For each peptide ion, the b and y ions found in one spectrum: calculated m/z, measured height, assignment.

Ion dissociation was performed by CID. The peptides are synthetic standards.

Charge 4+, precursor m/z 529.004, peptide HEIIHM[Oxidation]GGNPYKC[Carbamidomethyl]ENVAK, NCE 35
```text
(1393.668,1) b12
(1336.631,1) y12
(1279.610,1) y11
(1265.573,1) b11
(1222.589,1) y10
(1108.546,1) y9
(1102.510,1) b10
(1011.493,1) y8
(1005.457,4) b9
(988.472,1) y17++
(948.430,1) b16++
(898.896,2) b15++
(891.414,1) b8
(867.409,2) y15++
(848.429,21) y7
(841.874,2) b14++
(834.393,1) b7
(810.867,3) y14++
(777.371,2) b6
(777.353,2) b13++
(742.337,52) y13++
(720.334,46) y6
(697.338,9) b12++
(668.819,40) y12++
(659.317,33) y17+++
(640.309,2) y11++
(633.290,44) b11++
(632.622,13) b16+++
(630.336,11) b5
(616.303,13) y16+++
(611.798,8) y10++
(599.600,13) b15+++
(578.608,11) y15+++
(561.585,8) b14+++
(560.304,6) y5
(554.776,6) y9++
(551.759,19) b10++
(540.913,16) y14+++
(518.571,3) b13+++
(506.250,13) y8++
(503.232,100) b9++
(495.227,6) y13+++
(493.277,24) b4
(465.228,7) b12+++
(431.261,7) y4
(427.208,1) y11+++
(424.718,6) y7++
(422.529,1) b11+++
(417.700,2) b7++
(408.201,3) y10+++
(389.189,15) b6++
(380.193,7) b3
(370.187,1) y9+++
(368.175,1) b10+++
(360.671,9) y6++
(337.836,1) y8+++
(335.824,1) b9+++
(317.218,2) y3
(315.672,28) b5++
(283.481,1) y7+++
(267.109,8) b2
(259.795,1) b6+++
(247.142,1) b4++
(218.150,5) y2
(216.134,1) y4++
(210.783,1) b5+++
(159.113,1) y3++
```

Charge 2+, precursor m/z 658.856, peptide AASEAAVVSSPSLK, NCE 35
```text
(1174.631,1) y12
(1170.600,4) b13
(1087.599,1) y11
(1057.516,1) b12
(970.484,1) b11
(958.557,6) y10
(887.520,17) y9
(873.431,15) b10
(816.483,28) y8
(786.399,55) b9
(717.414,61) y7
(699.367,38) b8
(623.338,1) y13++
(618.346,62) y6
(600.299,39) b7
(587.819,4) y12++
(544.303,2) y11++
(531.314,100) y5
(501.230,16) b6
(479.782,1) y10++
(444.282,60) y4
(444.263,60) y9++
(430.193,5) b5
(408.745,1) y8++
(359.211,2) y7++
(359.156,2) b4
(347.229,2) y3
(260.197,1) y2
(230.114,1) b3
```

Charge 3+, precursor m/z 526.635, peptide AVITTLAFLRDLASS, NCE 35
```text
(1201.694,11) b11
(1086.667,3) b10
(979.521,1) y9
(930.566,2) b9
(908.484,3) y8
(817.482,2) b8
(761.415,11) y7
(736.927,51) b14++
(704.396,100) y13++
(693.411,61) b13++
(670.413,5) b7
(657.893,47) b12++
(648.331,25) y6
(647.854,25) y12++
(601.351,23) b11++
(599.376,3) b6
(597.330,5) y11++
(546.806,2) y10++
(543.837,9) b10++
(492.230,18) y5
(490.264,9) y9++
(454.745,10) y8++
(385.245,7) b4
(381.211,2) y7++
(377.203,1) y4
(284.197,10) b3
(264.119,9) y3
(193.082,12) y2
(171.113,14) b2
```

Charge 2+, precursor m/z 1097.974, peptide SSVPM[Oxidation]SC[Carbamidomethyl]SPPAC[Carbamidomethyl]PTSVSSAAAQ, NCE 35
```text
(1977.835,9) b20
(1921.809,2) y19
(1906.798,16) b19
(1835.761,2) b18
(1748.729,9) b17
(1677.721,9) y17
(1661.697,24) b16
(1590.689,2) y16
(1562.628,8) b15
(1475.596,9) b14
(1430.658,32) y15
(1343.626,100) y14
(1277.496,50) b12
(1246.573,9) y13
(1149.521,2) y12
(1117.465,30) b11
(1078.483,50) y11
(949.375,7) b9
(918.453,47) y10
(852.323,65) b8
(821.400,2) y9
(765.291,14) b7
(720.352,3) y8
(633.320,6) y7
(605.260,1) b6
(534.252,17) y6
(518.228,8) b5
(447.220,4) y5
(371.193,1) b4
(360.188,1) y4
```

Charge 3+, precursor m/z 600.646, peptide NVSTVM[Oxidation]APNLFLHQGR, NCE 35
```text
(1303.672,1) b12
(1081.590,1) y9
(1043.519,1) b10
(930.435,1) b9
(870.494,1) y7
(843.443,1) y15++
(816.392,1) b8
(793.909,100) y14++
(784.898,1) b14++
(757.410,1) y6
(750.393,9) y13++
(719.339,1) b7
(699.869,3) y12++
(650.335,11) y11++
(648.302,1) b6
(610.342,1) y5
(576.817,3) y10++
(541.299,2) y9++
(501.267,1) b5
(497.258,1) y4
(492.772,1) y8++
(435.751,1) y7++
(402.198,1) b4
(379.209,1) y6++
(360.199,1) y3
(305.675,1) y5++
(301.151,1) b3
(249.133,1) y4++
(232.140,1) y2
(214.119,6) b2
(175.119,1) y1
```

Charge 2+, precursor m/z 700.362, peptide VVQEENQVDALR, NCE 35
```text
(1300.649,1) y11
(1225.606,22) b11
(1201.581,14) y10
(1112.522,12) b10
(1073.522,44) y9
(1041.485,14) b9
(944.480,27) y8
(926.458,23) b8
(827.389,16) b7
(815.437,42) y7
(650.828,5) y11++
(601.294,100) y10++
(585.288,18) b5
(573.336,29) y5
(537.265,1) y9++
(474.267,41) y4
(472.743,2) y8++
(456.245,10) b4
(408.222,1) y7++
(359.240,17) y3
(351.201,1) y6++
(327.203,8) b3
(288.203,11) y2
(199.144,1) b2
```

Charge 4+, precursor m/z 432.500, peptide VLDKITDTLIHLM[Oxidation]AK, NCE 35
```text
(1057.571,1) y9
(999.572,1) b9
(942.544,1) y8
(886.488,1) b8
(841.496,1) y7
(814.458,1) y14++
(790.939,1) b14++
(785.440,1) b7
(757.916,1) y13++
(728.412,1) y6
(700.403,2) y12++
(670.413,1) b6
(636.355,20) y11++
(625.361,1) b11++
(615.328,5) y5
(579.813,18) y10++
(569.366,1) b5
(556.832,1) b10++
(543.308,100) y14+++
(529.289,11) y9++
(527.629,1) b14+++
(500.290,10) b9++
(478.269,5) y4
(471.776,16) y8++
(467.271,17) y12+++
(456.282,2) b4
(443.748,1) b8++
(424.572,9) y11+++
(421.252,2) y7++
(417.243,4) b11+++
(393.224,3) b7++
(386.878,4) y10+++
(365.185,5) y3
(364.710,5) y6++
(353.195,1) y9+++
(335.710,2) b6++
(328.187,1) b3
(314.853,1) y8+++
(308.168,5) y5++
(285.186,1) b5++
(281.170,1) y7+++
(243.476,1) y6+++
(239.638,1) y4++
(228.644,1) b4++
(218.150,1) y2
(213.160,18) b2
(183.096,1) y3++
(147.113,1) y1
```

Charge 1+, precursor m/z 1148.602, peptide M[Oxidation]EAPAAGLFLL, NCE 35
```text
(1017.507,100) b10
(1001.567,1) y10
(904.423,50) b9
(872.524,18) y9
(801.487,62) y8
(757.355,26) b8
(704.434,1) y7
(644.271,4) b7
(633.397,5) y6
(587.249,7) b6
(562.360,1) y5
(516.212,3) b5
(505.338,1) y4
(445.175,1) b4
(392.254,1) y3
(348.122,1) b3
```

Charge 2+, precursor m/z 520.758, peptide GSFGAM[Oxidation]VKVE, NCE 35
```text
(896.455,5) y8
(893.455,85) b9
(794.387,98) b8
(749.386,35) y7
(692.365,15) y6
(666.292,41) b7
(621.328,25) y5
(567.223,8) b6
(492.247,8) y9++
(474.292,21) y4
(448.731,100) y8++
(447.231,23) b9++
(420.188,11) b5
(397.697,19) b8++
(375.224,48) y3
(375.197,48) y7++
(349.151,5) b4
(346.686,1) y6++
(311.167,1) y5++
(292.129,2) b3
(247.129,55) y2
(148.060,7) y1
```

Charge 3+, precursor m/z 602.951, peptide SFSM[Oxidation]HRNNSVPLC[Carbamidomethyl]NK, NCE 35
```text
(1176.521,9) b10
(1077.453,6) b9
(1045.510,2) y9
(990.421,2) b8
(931.467,5) y8
(876.378,2) b7
(860.406,3) y14++
(830.870,16) b14++
(817.424,11) y7
(786.872,36) y13++
(773.848,11) b13++
(762.335,4) b6
(743.356,14) y12++
(730.392,12) y6
(693.833,10) b12++
(669.838,19) y11++
(637.291,5) b11++
(631.323,100) y5
(588.764,46) b10++
(539.230,46) b9++
(534.270,6) y4
(523.258,9) y9++
(495.714,20) b8++
(469.175,4) b4
(466.237,5) y8++
(438.693,10) b7++
(421.186,8) y3
(409.215,2) y7++
(381.671,6) b6++
(322.140,3) b3
(316.165,9) y5++
(261.156,7) y2
(235.108,6) b2
(211.097,2) y3++
```

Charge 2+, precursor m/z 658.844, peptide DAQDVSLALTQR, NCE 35
```text
(1142.569,5) b11
(1130.616,1) y10
(1014.510,12) b10
(1002.558,11) y9
(913.463,36) b9
(887.531,10) y8
(800.378,37) b8
(788.462,100) y7
(729.341,14) b7
(701.430,25) y6
(616.257,17) b6
(601.330,5) y11++
(588.346,58) y5
(565.812,27) y10++
(529.225,59) b5
(517.309,59) y4
(444.269,1) y8++
(430.157,14) b4
(404.225,73) y3
(394.735,1) y7++
(351.219,1) y6++
(315.130,4) b3
(303.178,17) y2
(187.071,1) b2
```

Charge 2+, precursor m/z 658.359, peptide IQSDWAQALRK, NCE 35
```text
(1202.628,2) y10
(1169.606,9) b10
(1074.569,100) y9
(1013.505,4) b9
(987.537,17) y8
(900.421,4) b8
(872.510,71) y7
(829.384,3) b7
(701.325,3) b6
(686.431,30) y6
(630.288,9) b5
(615.394,27) y5
(601.817,40) y10++
(585.307,8) b10++
(537.788,47) y9++
(494.272,5) y8++
(487.335,21) y4
(444.209,15) b4
(436.759,8) y7++
(416.298,9) y3
(329.182,4) b3
(308.200,1) y5++
(303.214,10) y2
(242.150,22) b2
```

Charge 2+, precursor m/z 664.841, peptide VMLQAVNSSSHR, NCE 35
```text
(1229.606,1) y11
(1154.562,9) b11
(1098.565,20) y10
(1017.503,1) b10
(985.481,41) y9
(930.471,2) b9
(857.422,100) y8
(843.439,4) b8
(786.385,69) y7
(756.407,6) b7
(687.317,87) y6
(642.364,19) b6
(615.306,22) y11++
(577.785,1) b11++
(573.274,28) y5
(549.786,100) y10++
(543.296,21) b5
(493.244,16) y9++
(486.242,20) y4
(472.259,8) b4
(429.215,3) y8++
(399.210,14) y3
(393.696,1) y7++
(344.200,7) b3
(344.162,7) y6++
(312.178,5) y2
(231.116,13) b2
```

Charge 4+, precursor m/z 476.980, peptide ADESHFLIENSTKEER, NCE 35
```text
(1156.527,1) b10
(913.441,1) b8
(863.422,1) y7
(859.921,1) y14++
(801.376,1) b14++
(800.357,2) b7
(795.400,1) y13++
(751.884,1) y12++
(749.379,1) y6
(736.854,1) b13++
(687.273,1) b6
(683.354,4) y11++
(672.807,1) b12++
(662.347,1) y5
(622.283,2) b11++
(611.959,67) y15+++
(609.820,11) y10++
(578.767,1) b10++
(577.600,3) b15+++
(573.616,100) y14+++
(553.278,18) y9++
(540.205,2) b5
(534.586,1) b14+++
(530.602,26) y13+++
(521.746,1) b9++
(501.591,7) y12+++
(496.736,9) y8++
(491.572,1) b13+++
(457.224,3) b8++
(455.905,4) y11+++
(433.204,2) y3
(432.215,7) y7++
(406.882,1) y10+++
(403.146,2) b4
(400.682,3) b7++
(375.193,1) y6++
(369.188,2) y9+++
(344.140,1) b6++
(331.677,1) y5++
(331.493,1) y8+++
(316.114,1) b3
(304.162,3) y2
(288.479,1) y7+++
(281.153,1) y4++
(270.606,1) b5++
(250.464,1) y6+++
(221.454,1) y5+++
(217.106,1) y3++
(187.071,10) b2
(175.119,1) y1
```